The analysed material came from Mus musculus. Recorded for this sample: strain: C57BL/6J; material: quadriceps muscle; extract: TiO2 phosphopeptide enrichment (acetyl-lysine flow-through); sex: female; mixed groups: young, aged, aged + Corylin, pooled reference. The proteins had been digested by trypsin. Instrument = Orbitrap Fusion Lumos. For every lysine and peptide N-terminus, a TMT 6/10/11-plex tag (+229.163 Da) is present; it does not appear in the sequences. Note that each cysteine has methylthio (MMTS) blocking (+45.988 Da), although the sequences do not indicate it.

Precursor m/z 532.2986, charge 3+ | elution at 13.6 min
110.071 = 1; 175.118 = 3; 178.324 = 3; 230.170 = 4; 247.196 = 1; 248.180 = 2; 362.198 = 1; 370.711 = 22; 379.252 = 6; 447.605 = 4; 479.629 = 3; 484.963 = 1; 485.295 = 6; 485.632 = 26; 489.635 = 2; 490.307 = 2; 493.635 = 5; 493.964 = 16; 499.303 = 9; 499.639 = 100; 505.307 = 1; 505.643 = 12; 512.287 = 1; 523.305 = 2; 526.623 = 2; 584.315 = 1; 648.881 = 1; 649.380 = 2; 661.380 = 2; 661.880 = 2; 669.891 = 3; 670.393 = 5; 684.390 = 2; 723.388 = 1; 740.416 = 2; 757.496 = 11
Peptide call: SKT(+79.97)PPRQSR
Conf.: tentative
Also possible: S(+79.97)KTPPRQSR, doubtful
Same sequence; the site is what is uncertain.
Precursor neutral mass: 1593.874 Da
Assigned peaks (first sequence):
y1+: 175.118
y6+: 740.416
y6++: 370.711
y6-NH3+: 723.388
y6-NH3++: 362.198
b3-H3PO4+: 757.496
b3-H3PO4++: 379.252
parent-H3PO4+++: 499.639
parent-NH3+++: 526.623
intact tag: 230.170